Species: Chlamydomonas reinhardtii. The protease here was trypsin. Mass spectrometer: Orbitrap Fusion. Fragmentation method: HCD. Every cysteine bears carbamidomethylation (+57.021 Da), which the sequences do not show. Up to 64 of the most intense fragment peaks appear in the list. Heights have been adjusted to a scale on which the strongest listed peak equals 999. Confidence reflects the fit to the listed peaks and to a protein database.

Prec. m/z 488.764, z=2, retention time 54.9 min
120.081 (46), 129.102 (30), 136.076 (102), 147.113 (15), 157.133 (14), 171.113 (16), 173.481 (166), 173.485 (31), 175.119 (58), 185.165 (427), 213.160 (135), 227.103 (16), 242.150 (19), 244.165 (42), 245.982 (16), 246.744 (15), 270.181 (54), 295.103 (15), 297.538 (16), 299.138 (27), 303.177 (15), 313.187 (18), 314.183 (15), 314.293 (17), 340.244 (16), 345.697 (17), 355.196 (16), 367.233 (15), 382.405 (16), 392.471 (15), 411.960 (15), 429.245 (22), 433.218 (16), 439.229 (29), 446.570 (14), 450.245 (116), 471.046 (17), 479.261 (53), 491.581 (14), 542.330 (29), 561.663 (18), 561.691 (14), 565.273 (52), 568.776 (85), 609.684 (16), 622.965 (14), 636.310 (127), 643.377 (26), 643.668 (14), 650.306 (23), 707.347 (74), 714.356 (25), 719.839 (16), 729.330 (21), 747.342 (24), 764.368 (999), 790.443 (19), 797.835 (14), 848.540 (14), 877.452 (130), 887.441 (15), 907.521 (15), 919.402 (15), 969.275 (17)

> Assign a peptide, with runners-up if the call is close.
- VLGAADFQR 99%

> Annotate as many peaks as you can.
764.368	y7+
185.165	a2+
213.160	b2+
877.452	y8+
636.310	y5+
450.245	y3+
707.347	y6+
175.119	y1+
270.181	b3+
565.273	y4+
120.081	imm F
439.229	y8++
747.342	y7-NH3+
242.150	int LGA
313.187	int LGAA
433.218	y3-NH3+
171.113	int LG
303.177	y2+

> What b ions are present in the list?
b2 and b3.